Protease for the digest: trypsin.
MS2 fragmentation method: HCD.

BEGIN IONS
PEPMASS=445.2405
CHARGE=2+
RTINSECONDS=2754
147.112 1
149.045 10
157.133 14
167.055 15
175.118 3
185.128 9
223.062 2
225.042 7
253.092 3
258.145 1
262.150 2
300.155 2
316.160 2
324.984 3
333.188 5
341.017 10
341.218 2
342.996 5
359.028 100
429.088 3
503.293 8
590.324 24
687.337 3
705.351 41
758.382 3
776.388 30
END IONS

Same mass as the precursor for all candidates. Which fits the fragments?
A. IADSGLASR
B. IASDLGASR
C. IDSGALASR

A; IADSGLASR. b and y ions matched in the spectrum: 9 for A, 7 for B and 4 for C.

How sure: confident, 99%
Fragment matches:
| m/z | ion |
|---|---|
| 705.35 | y7 |
| 776.39 | y8 |
| 590.32 | y6 |
| 157.13 | a2 |
| 185.13 | b2 |
| 503.29 | y5 |
| 333.19 | y3 |
| 175.12 | y1 |
| 687.34 | y7-H2O |
| 758.38 | y8-H2O |
| 300.16 | b3 |
| 316.16 | y3-NH3 |
| 262.15 | y2 |
| 258.15 | internal SGL |